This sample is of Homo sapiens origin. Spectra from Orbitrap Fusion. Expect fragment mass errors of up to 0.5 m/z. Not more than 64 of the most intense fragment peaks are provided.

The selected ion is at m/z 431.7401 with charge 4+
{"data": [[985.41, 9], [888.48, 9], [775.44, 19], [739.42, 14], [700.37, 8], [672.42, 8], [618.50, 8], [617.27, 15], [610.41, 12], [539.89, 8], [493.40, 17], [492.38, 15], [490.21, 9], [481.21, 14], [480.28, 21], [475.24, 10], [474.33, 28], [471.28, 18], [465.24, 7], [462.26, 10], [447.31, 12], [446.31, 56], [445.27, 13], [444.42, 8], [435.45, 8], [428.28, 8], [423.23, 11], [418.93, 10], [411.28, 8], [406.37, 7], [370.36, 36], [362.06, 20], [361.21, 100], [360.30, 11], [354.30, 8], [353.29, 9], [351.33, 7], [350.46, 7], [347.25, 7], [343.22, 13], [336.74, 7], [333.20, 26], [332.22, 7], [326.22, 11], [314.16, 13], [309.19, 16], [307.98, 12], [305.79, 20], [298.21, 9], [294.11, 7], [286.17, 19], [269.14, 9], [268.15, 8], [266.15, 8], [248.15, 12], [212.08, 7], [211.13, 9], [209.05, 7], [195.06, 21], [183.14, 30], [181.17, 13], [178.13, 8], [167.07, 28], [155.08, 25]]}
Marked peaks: y(1) 155.08, b(3) 2+ 181.17, y(2)-H2O 268.15, y(2)-NH3 269.14, y(2) 286.17, b(5) 2+ 305.79, y(5) 2+ 309.19, a(3) 333.20, b(3)-H2O 343.22, b(3) 361.21, b(3) M+1 362.06, b(6) 2+ 370.36, b(7) 2+ 418.93, y(3) 423.23, a(4) 446.31, y(4)-H2O 462.26, b(4) 474.33, y(4) 480.28, y(9) 2+ 493.40, b(5) 610.41, y(5) 617.27, y(6)-H2O 700.37, b(6) 739.42, y(7) 775.44, y(8) 888.48, y(9) 985.41
Best hit: R[+10.0083]GHIK[+8.0142]EPLGTHGHMK[+8.0142] (prob. 99%)
Modifications: a heavy SILAC label on R1, a heavy SILAC label on K5 and a heavy SILAC label on K15
Calculated mass: 1722.9310 Da
Cleavages seen: 11 of 14
Precursor neutral mass: 1722.931 Da